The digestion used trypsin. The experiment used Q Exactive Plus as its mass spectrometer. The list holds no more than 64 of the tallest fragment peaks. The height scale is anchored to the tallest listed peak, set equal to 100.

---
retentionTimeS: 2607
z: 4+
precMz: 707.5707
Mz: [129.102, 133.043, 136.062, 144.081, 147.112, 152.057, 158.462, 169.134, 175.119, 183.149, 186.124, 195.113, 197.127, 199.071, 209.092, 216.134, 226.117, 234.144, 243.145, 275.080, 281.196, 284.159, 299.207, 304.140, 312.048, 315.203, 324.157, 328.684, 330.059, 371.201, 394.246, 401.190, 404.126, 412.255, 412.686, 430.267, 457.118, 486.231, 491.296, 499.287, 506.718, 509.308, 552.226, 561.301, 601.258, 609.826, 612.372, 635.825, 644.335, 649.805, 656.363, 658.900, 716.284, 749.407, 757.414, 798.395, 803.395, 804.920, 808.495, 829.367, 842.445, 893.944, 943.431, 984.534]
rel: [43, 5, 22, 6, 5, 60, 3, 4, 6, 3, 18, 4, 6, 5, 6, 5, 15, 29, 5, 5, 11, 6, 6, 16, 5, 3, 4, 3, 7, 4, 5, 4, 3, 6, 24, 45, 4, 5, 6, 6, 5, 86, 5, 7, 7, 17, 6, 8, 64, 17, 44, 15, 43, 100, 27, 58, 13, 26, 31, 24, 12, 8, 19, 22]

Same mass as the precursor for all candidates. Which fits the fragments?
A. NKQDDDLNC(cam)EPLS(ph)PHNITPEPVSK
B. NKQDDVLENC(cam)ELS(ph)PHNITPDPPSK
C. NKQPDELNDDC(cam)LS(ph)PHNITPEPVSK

A; NKQDDDLNC(cam)EPLS(ph)PHNITPEPVSK.

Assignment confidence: almost certain, 99%
Marked peaks: 749.407 is y14-H3PO4++, 644.335 is y12-H3PO4++, 798.395 is y14++, 430.267 is y4, 656.363 is y6, 716.284 is b6, 129.102 is y1-H2O, 234.144 is y2, 757.414 is y7, 829.367 is b7, 984.534 is y9, 609.826 is y11++, 226.117 is b2-NH3, 893.944 is y16-H3PO4++, 601.258 is b5, 561.301 is y10++, 197.127 is internal PV, 284.159 is internal PVS, 412.255 is y4-H2O, 147.112 is y1, 243.145 is b2, 275.080 is internal NC(cam), 133.043 is immonium C(cam), 486.231 is b4, 552.226 is b9++, 216.134 is y2-H2O, 371.201 is b3, 324.157 is internal PEP, 169.134 is internal PV-CO, 328.684 is y6++, 404.126 is internal NC(cam)E, 315.203 is y3-H2O